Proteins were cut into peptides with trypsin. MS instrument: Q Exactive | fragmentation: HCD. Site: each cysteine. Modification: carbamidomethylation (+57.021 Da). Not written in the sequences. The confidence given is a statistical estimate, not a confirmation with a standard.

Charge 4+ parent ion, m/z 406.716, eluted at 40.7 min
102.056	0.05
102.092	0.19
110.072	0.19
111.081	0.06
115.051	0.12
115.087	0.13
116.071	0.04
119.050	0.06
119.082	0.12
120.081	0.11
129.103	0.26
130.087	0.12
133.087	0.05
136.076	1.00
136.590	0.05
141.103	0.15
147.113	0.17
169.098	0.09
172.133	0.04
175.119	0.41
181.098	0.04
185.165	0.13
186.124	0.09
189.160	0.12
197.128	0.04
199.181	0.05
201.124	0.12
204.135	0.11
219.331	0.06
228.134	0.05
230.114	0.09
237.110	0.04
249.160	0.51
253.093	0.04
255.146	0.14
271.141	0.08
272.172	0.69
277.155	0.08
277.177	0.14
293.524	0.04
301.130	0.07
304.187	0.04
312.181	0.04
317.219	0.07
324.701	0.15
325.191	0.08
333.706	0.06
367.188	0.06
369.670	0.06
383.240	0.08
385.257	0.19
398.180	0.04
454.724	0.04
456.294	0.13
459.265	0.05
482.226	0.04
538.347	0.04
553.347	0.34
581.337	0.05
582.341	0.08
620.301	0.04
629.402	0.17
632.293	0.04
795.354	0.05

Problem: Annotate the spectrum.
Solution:
ion	m/z
y(1)	175.12
y(2)	272.17
y(2)++	136.59
y(3)	385.26
y(4)	456.29
y(5)	553.35
y(5)++	277.18
b(2)	277.16
b(9)++	620.30
y(2)-NH3	255.15
a(2)	249.16
internal-PA-CO	141.10
internal-PA	169.10
internal-HD	253.09
internal-YH	301.13
internal-HK(+114.04)HD	632.29
imm H	110.07
imm Y	136.08

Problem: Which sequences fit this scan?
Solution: YIYHK(+114.04)HDPALPR, very strong, 99%

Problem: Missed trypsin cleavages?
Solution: No missed sites.

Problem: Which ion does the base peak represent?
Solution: Assignment for m/z 136.076: imm Y, i.e. the immonium ion of tyrosine.

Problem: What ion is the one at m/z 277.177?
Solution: The ion y(5)++ accounts for m/z 277.177: the last 5 residues (PALPR), charge 2+.